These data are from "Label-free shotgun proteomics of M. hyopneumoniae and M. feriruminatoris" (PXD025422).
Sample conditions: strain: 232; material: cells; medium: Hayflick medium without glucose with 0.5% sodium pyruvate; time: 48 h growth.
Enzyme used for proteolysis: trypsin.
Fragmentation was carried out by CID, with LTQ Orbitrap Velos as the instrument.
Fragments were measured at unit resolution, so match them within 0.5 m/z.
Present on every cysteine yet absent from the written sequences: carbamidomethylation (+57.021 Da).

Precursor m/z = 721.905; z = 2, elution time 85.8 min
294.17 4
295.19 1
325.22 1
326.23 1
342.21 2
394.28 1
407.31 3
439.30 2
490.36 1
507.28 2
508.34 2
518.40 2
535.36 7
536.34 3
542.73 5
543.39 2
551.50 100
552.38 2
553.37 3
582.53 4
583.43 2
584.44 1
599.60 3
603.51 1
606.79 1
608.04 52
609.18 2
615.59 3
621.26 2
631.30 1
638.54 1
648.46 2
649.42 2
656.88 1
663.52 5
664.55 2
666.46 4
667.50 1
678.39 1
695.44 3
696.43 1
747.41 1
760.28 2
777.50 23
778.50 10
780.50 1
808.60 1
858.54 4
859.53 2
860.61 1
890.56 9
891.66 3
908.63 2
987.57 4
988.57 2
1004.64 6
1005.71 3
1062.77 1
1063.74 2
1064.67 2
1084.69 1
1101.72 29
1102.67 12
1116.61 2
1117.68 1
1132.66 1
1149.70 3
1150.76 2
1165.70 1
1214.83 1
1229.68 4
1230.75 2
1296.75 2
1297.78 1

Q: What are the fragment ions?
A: 294.17 = y2; 407.31 = y3; 551.50 = y9(2+); 553.37 = b5; 608.04 = y10(2+); 648.46 = b6-H2O; 663.52 = y5; 664.55 = y5 iso1; 666.46 = b6; 667.50 = b6 iso1; 777.50 = y6; 778.50 = y6 iso1; 890.56 = y7; 987.57 = y8-NH3; 988.57 = y8-NH3 iso1; 1004.64 = y8; 1005.71 = y8 iso1; 1101.72 = y9; 1102.67 = y9 iso1; 1149.70 = b10; 1150.76 = b10 iso1

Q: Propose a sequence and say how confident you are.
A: IDLPNINQQIFK (confident)

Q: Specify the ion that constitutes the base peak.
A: m/z 551.50, ion y9(2+), the last 9 residues (PNINQQIFK), charge 2+.